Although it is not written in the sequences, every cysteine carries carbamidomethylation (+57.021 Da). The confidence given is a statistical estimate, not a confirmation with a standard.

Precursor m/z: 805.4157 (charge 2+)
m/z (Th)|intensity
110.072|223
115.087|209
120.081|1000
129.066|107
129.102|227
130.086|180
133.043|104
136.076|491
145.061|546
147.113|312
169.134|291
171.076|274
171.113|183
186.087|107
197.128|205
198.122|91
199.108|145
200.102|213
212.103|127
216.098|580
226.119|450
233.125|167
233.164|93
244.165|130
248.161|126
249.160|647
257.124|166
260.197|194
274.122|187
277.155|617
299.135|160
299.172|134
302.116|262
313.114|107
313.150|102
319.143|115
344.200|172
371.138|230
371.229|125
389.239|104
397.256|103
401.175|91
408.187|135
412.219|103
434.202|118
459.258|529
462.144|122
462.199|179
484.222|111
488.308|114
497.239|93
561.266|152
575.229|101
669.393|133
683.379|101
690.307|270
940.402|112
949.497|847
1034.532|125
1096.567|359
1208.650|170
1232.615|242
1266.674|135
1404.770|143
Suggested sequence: SGAQGLFPSNYVEIK (prob. 99%)
Chemical formula: C73H112N18O23
Calculated monoisotopic mass: 1608.8148 Da
Precursor error: +1.3 ppm
Backbone bonds with an ion: 10 of 14
Observed mass: 1608.817 Da
Order not fixed by the main ion series: S1-G2, P8-Y11
Ion assignments: imm(F) at 120.081 | y1-H2O at 129.102 | y1-NH3 at 130.086 | imm(Y) at 136.076 | b2 at 145.061 | y1 at 147.113 | b3 at 216.098 | GAQ internal at 257.124 | y2 at 260.197 | PSN internal at 299.135 | QGL internal at 299.172 | y3-H2O at 371.229 | y3 at 389.239 | b5 at 401.175 | PSNY internal at 462.199 | y4 at 488.308 | b6-NH3 at 497.239 | PSNYV internal at 561.266 | PSNYVE internal at 690.307 | y8 at 949.497 | y9 at 1096.567 | y11 at 1266.674

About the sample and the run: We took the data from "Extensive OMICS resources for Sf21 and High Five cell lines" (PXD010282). The study's record names Spodoptera frugiperda and Trichoplusia ni. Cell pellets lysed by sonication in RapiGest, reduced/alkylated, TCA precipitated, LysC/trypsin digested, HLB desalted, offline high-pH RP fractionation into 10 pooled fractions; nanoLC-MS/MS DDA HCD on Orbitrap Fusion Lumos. Experimental condition: strain: Sf21; material: cells; extract: tryptic peptides, high pH reversed-phase prefractionated; method: MaxQuant Andromeda peak list, HCD FTMS. Digestion was done with trypsin. These are deconvoluted peaks, so an ion of higher charge, the precursor included, can appear at its 1+ m/z.